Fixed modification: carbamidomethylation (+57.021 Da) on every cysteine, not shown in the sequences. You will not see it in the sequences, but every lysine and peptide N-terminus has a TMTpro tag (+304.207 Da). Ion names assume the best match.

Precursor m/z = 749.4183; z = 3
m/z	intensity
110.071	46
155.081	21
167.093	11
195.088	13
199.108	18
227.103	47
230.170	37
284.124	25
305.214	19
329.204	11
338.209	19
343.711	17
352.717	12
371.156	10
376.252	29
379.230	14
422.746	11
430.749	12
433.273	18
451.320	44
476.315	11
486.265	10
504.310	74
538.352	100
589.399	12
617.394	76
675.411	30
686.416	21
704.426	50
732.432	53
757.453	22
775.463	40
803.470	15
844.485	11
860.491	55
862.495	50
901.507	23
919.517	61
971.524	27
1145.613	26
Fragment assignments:
- y2, 538.352
- b4, 617.394
- b3, 504.310
- b8, 919.517
- y6, 860.491
- y4, 732.432
- b7, 862.495
- b5, 704.426
- internal-PE, 227.103
- Imm-H, 110.071
- y1, 451.320
- b6, 775.463
- y3, 675.411
- b1, 376.252
- y7-17, 971.524
- b10, 1145.613
- internal-GPE, 284.124
- b8-18, 901.507
- b6-18, 757.453
- b5-18, 686.416
- internal-GP, 155.081
- y3^2+, 338.209
- whole tag, 305.214
- internal-PE-28, 199.108
- b2, 433.273
- y5, 803.470
- internal-GH, 195.088
- y6^2+, 430.749
- a4, 589.399
- a3, 476.315
- b7-18, 844.485
- internal-GH-28, 167.093
- y3-18^2+, 329.204
- y7-17^2+, 486.265
- internal-SGPE, 371.156
Matches: {"AGAISASGPELQGAGHSK": "secure"}
Calculated monoisotopic mass: 2245.2312 Da
Precursor error: +0.8 ppm
Cleavages seen: 15 of 17
Protein: Neuroblast differentiation-associated protein AHNAK (AHNAK, Q09666)
Position in protein: 226-243
Order taken from the database: P9-E10, L11-Q12

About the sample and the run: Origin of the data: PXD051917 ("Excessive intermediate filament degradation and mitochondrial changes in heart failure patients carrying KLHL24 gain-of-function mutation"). Material from Homo sapiens was analysed. Cardiomyocytes were lysed in SDS, reduced, alkylated, digested with trypsin, labelled with TMTpro, pooled and split into 20 high-pH fractions. FFPE heart tissue was digested label-free. Both were run on nanoLC C18 with Orbitrap Exploris 480 DDA. Enzyme used for proteolysis: trypsin. Which instrument and fragmentation? Orbitrap Exploris 480 and HCD.